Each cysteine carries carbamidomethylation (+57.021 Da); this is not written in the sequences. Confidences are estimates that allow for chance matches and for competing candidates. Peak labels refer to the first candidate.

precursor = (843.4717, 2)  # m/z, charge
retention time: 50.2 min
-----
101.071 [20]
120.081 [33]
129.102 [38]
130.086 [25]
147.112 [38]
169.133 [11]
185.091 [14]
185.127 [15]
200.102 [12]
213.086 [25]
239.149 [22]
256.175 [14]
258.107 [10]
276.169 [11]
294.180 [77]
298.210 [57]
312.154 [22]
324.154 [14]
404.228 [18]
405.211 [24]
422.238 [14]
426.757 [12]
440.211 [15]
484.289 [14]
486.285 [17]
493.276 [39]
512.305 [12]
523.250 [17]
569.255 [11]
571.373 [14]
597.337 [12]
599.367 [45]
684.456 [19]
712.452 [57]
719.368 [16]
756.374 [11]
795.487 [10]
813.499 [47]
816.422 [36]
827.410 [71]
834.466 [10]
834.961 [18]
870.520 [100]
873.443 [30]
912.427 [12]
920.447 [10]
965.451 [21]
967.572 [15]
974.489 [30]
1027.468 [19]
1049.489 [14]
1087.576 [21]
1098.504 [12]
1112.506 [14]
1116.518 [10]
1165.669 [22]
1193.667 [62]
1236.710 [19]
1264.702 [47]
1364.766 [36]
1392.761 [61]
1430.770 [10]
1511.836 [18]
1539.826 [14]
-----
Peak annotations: {"y1": 147.11, "y2": 294.18, "y3": 422.24, "y4": 493.28, "y6": 719.37, "y7": 816.42, "y8": 873.44, "y9": 974.49, "y10": 1087.58, "y13": 1430.77, "b2": 256.18, "b4": 486.29, "b5": 599.37, "b6": 712.45, "b7": 813.50, "b8": 870.52, "b9": 967.57, "b9++": 484.29, "b11": 1193.67, "b11++": 597.34, "b12": 1264.70, "b13": 1392.76, "b14": 1539.83, "y1-H2O": 129.10, "y1-NH3": 130.09, "y2-H2O": 276.17, "y3-H2O": 404.23, "y3-NH3": 405.21, "b2-NH3": 239.15, "b7-H2O": 795.49, "b8-H2O++": 426.76, "a5": 571.37, "a6": 684.46, "a11": 1165.67, "a12": 1236.71, "a13": 1364.77, "a14": 1511.84, "precursor-H2O++": 834.47, "precursor-NH3++": 834.96, "internal-AQ": 200.10, "internal-PPE": 324.15, "internal-PPEAQ": 523.25, "imm. Q": 101.07, "imm. F": 120.08}
Top candidate: VRMVIITGPPEAQFK (secure)
Formula: C77H128N20O20S
Precursor error: -2.7 ppm
Matched intensity: 76%
Cleavages seen: 11 of 14

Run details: The biological material was derived from Homo sapiens. Conditions of this sample: strain: HEK293; material: cells; extract: total proteome; method: SILAC labelling; fraction: 06. The digesting enzyme was trypsin. The technique used to fragment the peptides was HCD.